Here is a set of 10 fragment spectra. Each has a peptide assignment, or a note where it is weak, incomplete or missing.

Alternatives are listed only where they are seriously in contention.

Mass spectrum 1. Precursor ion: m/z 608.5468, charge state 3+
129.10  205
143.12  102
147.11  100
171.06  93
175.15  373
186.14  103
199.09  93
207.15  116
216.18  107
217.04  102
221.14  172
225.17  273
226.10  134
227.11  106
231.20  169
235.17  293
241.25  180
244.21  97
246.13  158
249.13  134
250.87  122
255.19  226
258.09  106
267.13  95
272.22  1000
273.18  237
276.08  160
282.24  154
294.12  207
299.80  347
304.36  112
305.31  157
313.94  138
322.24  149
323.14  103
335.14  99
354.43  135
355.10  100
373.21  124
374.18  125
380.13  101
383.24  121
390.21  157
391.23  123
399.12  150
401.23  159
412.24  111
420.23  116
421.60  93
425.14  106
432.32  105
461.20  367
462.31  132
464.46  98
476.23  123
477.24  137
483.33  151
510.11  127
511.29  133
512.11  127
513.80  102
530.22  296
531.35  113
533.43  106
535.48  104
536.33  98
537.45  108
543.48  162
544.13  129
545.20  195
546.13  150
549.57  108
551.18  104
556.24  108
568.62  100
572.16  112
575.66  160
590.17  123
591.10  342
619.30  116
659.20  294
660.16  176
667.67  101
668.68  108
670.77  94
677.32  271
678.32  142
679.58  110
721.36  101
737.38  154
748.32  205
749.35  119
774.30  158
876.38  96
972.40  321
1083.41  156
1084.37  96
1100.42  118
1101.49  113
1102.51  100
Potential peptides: {"HSS(ph)PHQS(ph)EDEEEPR": 0.90, "HS(ph)SPHQS(ph)EDEEEPR": 0.10}
Too few site-determining ions to place the modification firmly.
Modifications: phosphorylation on S3 and phosphorylation on S7
Elemental formula: C66H100N22O35P2
Observed mass: 1822.619 Da
Order not fixed by the main ion series: H1-S2, S3-S7, D9-E10
Ions assigned for the first candidate: 272.22 = y2, 175.15 = y1, 461.20 = b7(2+), 972.40 = y8-H3PO4, 530.22 = y4, 225.17 = b2, 255.19 = y2-NH3, 294.12 = b3-H3PO4, 401.23 = y3, 774.30 = y6, 207.15 = b2-H2O, 531.35 = y4 isotope, 412.24 = b7-H3PO4(2+)

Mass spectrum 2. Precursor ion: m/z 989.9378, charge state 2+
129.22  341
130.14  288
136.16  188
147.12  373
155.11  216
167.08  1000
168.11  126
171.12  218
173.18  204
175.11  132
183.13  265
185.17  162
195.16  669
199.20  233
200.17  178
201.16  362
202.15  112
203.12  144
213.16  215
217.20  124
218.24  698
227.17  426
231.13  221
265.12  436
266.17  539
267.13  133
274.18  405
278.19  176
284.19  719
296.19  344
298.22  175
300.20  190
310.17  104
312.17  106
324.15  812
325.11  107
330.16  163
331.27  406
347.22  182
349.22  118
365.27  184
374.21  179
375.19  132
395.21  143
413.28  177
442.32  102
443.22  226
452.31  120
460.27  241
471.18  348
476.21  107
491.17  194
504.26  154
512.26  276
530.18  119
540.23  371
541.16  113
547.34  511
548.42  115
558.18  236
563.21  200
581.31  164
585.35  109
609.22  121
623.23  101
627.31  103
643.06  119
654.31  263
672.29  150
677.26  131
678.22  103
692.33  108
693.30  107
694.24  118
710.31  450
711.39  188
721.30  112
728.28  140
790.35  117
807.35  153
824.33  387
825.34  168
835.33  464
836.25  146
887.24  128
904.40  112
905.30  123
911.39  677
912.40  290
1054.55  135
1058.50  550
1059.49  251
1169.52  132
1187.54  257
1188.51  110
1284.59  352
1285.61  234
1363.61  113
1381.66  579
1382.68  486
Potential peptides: {"LSTEPS(ph)PEFSNYSEIAK": 0.75, "LST(ph)EPSPEFSNYSEIAK": 0.15, "LS(ph)TEPSPEFSNYSEIAK": 0.10}
Too few site-determining ions to place the modification firmly.
Observed mass: 1977.861 Da
Ions assigned for the first candidate: 284.19 = b3-H2O, 218.24 = y2, 911.39 = y8, 1058.50 = y9, 547.34 = y5, 710.31 = y6, 331.27 = y3, 274.18 = a3, 824.33 = y7, 147.12 = y1, 201.16 = b2, 1284.59 = y11, 912.40 = y8 isotope, 183.13 = b2-H2O, 1187.54 = y10, 1059.49 = y9 isotope, 460.27 = y4, 1285.61 = y11 isotope, 443.22 = y4-NH3, 173.18 = a2, 136.16 = imm. Y, 711.39 = y6 isotope, 413.28 = b4-H2O, 825.34 = y7 isotope, 807.35 = y7-NH3, 1169.52 = y10-H2O, 677.26 = b6-H2O, 694.24 = b7-H3PO4, 548.42 = y5 isotope, 1188.51 = y10 isotope, 692.33 = y6-H2O

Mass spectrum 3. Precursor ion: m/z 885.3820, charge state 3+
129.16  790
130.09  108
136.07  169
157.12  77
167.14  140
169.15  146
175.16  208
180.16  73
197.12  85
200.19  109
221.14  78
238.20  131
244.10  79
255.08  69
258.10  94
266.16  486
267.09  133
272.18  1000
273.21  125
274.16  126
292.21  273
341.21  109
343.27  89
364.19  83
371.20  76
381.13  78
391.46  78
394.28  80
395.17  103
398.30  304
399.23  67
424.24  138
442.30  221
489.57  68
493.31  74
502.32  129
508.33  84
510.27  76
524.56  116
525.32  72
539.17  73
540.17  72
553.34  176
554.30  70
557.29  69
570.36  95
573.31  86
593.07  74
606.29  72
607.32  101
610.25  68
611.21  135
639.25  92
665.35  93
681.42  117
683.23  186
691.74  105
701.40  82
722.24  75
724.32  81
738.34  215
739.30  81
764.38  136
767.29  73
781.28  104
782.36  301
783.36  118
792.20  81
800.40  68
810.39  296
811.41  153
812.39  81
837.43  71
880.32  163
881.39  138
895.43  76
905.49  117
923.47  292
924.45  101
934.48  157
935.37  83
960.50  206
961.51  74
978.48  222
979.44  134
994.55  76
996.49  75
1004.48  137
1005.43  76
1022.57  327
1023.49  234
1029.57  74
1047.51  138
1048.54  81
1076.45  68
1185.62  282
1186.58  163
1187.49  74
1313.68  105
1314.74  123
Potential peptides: {"AKTDHGAEIVYKS(ph)PVVS(ph)GDTS(ph)PR": 0.90, "AKTDHGAEIVYKS(ph)PVVS(ph)GDT(ph)SPR": 0.05}
Too few site-determining ions to place the modification firmly.
Modifications: phosphorylation on S13, phosphorylation on S17 and phosphorylation on S21
Elemental formula: C104H171N30O45P3
Observed mass: 2653.124 Da
Order not fixed by the main ion series: A1-K2, T3-H5, S13-S21
Ions assigned for the first candidate: 272.18 = y2, 1022.57 = b10, 398.30 = b4-H2O, 782.36 = a8, 810.39 = b8, 923.47 = b9, 1185.62 = b11, 1023.49 = b10 isotope, 978.48 = y8 or y16-H2O(2+), 442.30 = y4-H3PO4, 175.16 = y1, 553.34 = b5, 136.07 = imm. Y, 1186.58 = b11 isotope, 880.32 = y8-H3PO4, 811.41 = b8 isotope, 681.42 = b7, 905.49 = b9-H2O, 341.21 = y3-H3PO4 or b7(2+), 200.19 = b2, 1313.68 = b12, 781.28 = y7-H3PO4, 924.45 = b9 isotope, 391.46 = y7-H3PO4(2+), 157.12 = y1-H2O, 994.55 = a10, 554.30 = b5 isotope, 557.29 = y5-H3PO4, 255.08 = y2-NH3, 1076.45 = y10-H3PO4, 610.25 = b6

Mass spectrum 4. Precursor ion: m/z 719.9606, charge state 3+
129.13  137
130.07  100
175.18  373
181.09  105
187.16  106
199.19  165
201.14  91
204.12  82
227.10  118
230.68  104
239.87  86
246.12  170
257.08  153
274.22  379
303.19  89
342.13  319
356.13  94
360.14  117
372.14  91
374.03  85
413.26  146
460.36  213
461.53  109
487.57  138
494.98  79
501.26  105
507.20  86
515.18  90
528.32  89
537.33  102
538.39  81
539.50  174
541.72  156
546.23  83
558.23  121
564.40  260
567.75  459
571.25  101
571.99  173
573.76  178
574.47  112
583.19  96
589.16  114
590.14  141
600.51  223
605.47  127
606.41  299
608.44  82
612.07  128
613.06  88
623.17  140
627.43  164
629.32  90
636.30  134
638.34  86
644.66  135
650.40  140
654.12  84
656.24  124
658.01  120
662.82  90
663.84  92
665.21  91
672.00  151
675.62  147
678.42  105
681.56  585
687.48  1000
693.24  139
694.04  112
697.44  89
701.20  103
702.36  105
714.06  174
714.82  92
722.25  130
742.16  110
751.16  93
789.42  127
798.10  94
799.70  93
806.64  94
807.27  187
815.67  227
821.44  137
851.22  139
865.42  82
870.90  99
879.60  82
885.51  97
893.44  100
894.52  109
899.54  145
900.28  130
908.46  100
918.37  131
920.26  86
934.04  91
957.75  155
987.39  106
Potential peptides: {"EDDAESGGRRS(ph)EAEEGEVR": 0.85, "EDDAES(ph)GGRRSEAEEGEVR": 0.10}
Too few site-determining ions to place the modification firmly.
Modifications: phosphorylation on S11
Elemental formula: C79H129N28O41P
Observed mass: 2156.860 Da
Order not fixed by the main ion series: E1-D3, A4-R10, A13-E15, G16-E17
Ions assigned for the first candidate: 687.48 = precursor-H3PO4(3+), 567.75 = y16-H3PO4(3+), 274.22 = y2, 175.18 = y1, 342.13 = b3-H2O, 460.36 = y4, 672.00 = b13-H3PO4(2+), 918.37 = y8, 789.42 = y7, 360.14 = b3, 537.33 = b10(2+)

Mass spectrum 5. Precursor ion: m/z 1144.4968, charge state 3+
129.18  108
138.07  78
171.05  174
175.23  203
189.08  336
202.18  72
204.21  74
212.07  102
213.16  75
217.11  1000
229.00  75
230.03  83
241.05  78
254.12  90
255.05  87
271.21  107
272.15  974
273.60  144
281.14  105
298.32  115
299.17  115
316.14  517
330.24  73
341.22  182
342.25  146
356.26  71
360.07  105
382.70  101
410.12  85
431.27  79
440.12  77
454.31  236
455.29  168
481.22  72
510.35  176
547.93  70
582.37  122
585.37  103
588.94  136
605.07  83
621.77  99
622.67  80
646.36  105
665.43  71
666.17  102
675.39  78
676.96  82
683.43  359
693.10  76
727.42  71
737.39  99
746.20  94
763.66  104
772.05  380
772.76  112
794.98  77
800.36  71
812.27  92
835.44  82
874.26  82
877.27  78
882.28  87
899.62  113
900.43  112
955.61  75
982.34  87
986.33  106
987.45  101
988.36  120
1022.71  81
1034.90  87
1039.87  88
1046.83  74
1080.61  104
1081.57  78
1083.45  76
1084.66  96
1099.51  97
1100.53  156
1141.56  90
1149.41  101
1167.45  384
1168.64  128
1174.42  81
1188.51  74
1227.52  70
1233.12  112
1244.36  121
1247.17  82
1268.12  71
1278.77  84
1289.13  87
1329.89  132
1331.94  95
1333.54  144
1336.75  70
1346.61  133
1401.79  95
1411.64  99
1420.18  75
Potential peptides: no confident match
Observed mass: 3430.469 Da

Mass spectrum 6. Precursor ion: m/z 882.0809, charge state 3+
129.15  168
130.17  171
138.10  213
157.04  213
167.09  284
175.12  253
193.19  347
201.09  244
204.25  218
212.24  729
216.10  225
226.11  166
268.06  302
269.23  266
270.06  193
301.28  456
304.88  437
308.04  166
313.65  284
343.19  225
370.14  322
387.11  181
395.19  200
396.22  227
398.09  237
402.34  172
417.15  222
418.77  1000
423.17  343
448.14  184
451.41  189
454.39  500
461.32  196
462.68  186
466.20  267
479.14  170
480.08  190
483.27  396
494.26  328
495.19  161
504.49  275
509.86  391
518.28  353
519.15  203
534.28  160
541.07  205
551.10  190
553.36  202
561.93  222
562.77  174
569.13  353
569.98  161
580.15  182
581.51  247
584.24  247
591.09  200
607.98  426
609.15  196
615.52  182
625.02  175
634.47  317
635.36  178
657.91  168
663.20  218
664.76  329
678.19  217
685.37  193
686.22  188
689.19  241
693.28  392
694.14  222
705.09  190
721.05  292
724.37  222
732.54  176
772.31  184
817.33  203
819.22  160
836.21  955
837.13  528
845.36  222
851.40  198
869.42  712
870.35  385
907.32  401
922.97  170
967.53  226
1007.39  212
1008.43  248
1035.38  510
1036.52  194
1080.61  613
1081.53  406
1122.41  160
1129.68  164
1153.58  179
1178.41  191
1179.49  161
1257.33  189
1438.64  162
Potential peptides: unassigned
Observed mass: 2643.221 Da

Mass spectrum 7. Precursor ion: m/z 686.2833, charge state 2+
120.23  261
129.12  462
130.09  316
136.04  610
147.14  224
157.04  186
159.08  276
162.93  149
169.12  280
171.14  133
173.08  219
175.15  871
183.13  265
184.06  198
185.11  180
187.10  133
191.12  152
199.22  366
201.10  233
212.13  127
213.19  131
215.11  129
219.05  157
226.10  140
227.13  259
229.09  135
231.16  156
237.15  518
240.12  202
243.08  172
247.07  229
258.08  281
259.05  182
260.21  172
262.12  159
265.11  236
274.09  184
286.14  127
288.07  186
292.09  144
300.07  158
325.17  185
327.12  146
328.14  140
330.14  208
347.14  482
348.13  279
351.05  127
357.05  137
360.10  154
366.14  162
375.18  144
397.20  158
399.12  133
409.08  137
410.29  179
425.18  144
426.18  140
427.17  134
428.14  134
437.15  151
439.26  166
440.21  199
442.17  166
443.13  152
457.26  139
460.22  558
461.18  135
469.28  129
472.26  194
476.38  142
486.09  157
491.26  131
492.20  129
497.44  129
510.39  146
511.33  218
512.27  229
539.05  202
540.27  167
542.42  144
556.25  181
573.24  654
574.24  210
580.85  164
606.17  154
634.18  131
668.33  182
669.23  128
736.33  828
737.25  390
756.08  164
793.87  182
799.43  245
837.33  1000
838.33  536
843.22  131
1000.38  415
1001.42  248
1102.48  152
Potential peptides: {"SCT(ph)YTYLLGDR": 0.75, "S(ph)CTYTYLLGDR": 0.25}
Too few site-determining ions to place the modification firmly.
Observed mass: 1370.552 Da
Ions assigned for the first candidate: 837.33 = y7, 175.15 = y1, 736.33 = y6, 573.24 = y5, 136.04 = imm. Y, 460.22 = y4, 838.33 = y7 isotope, 347.14 = y3, 1000.38 = y8, 737.25 = y6 isotope, 1001.42 = y8 isotope, 173.08 = b2-H2O, 574.24 = y5 isotope, 330.14 = y3-NH3, 157.04 = y1-H2O, 274.09 = b3-H3PO4, 191.12 = b2, 437.15 = b4-H3PO4, 162.93 = a2, 461.18 = y4 isotope

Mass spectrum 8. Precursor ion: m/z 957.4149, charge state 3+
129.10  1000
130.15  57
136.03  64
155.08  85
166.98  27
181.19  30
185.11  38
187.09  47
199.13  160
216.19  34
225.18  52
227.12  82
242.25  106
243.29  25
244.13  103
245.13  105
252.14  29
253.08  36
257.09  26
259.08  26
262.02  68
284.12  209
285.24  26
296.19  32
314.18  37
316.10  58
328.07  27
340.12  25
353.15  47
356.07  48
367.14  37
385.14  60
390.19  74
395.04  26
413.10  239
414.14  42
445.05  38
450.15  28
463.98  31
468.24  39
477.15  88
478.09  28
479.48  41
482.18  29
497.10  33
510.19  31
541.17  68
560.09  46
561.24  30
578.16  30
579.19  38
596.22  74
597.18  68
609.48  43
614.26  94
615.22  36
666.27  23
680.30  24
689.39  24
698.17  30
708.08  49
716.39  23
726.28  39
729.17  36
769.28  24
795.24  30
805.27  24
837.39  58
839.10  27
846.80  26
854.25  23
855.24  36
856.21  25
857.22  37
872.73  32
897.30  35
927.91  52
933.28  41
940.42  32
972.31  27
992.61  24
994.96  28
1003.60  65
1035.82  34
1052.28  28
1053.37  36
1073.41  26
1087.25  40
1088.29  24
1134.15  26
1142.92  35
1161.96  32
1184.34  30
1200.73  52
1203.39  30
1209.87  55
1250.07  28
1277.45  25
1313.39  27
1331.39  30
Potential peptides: {"LLKPGEEPSEYT(ph)DEEDTKDHSKQD": 0.40, "LLKPGEEPS(ph)EYTDEEDTKDHSKQD": 0.30, "LLKPGEEPSEY(ph)TDEEDTKDHSKQD": 0.25}
Too few site-determining ions to place the modification firmly.
Observed mass: 2869.223 Da
Ions assigned for the first candidate: 199.13 = a2, 245.13 = y2-NH3, 244.13 = y2-H2O, 614.26 = y5, 477.15 = y4, 227.12 = b2, 390.19 = y3, 596.22 = y5-H2O, 262.02 = y2, 136.03 = imm. Y, 615.22 = y5 isotope, 940.42 = y8-H2O, 478.09 = y4 isotope, 1073.41 = y9, 846.80 = y14-H3PO4(2+)

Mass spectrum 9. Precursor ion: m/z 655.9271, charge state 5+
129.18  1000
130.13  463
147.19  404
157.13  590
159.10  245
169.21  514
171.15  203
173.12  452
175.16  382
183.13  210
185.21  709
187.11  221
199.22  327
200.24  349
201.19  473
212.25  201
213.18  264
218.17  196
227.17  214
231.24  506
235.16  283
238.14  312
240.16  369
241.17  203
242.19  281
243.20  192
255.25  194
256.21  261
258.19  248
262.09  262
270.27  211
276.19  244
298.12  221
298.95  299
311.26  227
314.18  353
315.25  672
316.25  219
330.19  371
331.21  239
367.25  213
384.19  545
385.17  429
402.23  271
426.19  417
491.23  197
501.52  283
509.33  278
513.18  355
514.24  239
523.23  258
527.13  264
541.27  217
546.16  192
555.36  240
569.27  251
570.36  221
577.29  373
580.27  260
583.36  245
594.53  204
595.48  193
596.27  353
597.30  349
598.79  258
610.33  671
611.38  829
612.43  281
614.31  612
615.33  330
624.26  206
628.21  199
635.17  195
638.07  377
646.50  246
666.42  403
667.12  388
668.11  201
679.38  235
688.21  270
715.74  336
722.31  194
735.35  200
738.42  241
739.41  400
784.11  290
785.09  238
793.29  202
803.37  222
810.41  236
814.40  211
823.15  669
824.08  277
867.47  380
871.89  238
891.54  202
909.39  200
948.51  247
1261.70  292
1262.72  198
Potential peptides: unassigned
Observed mass: 3274.599 Da

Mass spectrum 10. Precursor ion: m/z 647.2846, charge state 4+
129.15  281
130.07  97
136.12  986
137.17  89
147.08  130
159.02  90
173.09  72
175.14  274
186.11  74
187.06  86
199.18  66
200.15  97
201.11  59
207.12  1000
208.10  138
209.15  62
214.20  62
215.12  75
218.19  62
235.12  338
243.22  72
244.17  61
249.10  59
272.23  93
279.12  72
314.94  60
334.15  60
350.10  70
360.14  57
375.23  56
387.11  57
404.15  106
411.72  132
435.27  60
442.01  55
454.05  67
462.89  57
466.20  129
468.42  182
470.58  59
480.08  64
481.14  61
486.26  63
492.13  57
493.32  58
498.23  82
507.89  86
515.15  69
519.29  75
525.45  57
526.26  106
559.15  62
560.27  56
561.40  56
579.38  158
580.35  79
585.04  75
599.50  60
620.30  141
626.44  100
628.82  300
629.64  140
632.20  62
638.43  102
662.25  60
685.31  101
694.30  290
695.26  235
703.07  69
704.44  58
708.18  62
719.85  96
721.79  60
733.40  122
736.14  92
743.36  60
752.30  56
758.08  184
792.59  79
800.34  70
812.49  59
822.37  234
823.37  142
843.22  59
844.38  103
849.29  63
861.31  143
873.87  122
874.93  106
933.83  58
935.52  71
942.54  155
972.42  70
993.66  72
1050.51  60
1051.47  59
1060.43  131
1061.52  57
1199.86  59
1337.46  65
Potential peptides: {"AYDAT(ph)THFETTCDDIKDIYKR": 0.55, "AYDATT(ph)HFETTCDDIKDIYKR": 0.40}
Too few site-determining ions to place the modification firmly.
Observed mass: 2585.109 Da
Ions assigned for the first candidate: 207.12 = a2, 136.12 = imm. Y, 235.12 = b2, 628.82 = y15(3+), 694.30 = y5, 175.14 = y1, 822.37 = y6, 468.42 = y7(2+), 579.38 = y4, 942.54 = y15(2+), 823.37 = y6 isotope, 411.72 = y6(2+) or b7-H2O(2+), 466.20 = y3, 873.87 = y14(2+) or b15-H2O(2+), 685.31 = y11(2+), 719.85 = b13-H3PO4(2+), 736.14 = y12(2+), 580.35 = y4 isotope, 935.52 = y7, 350.10 = b3, 800.34 = y13(2+), 1050.51 = y8, 662.25 = b12-H3PO4(2+)

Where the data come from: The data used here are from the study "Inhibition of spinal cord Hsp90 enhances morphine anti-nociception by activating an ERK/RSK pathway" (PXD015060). Biological source: Mus musculus. Instrument | Orbitrap Fusion Lumos. Fragment m/z values are accurate only to about 0.5.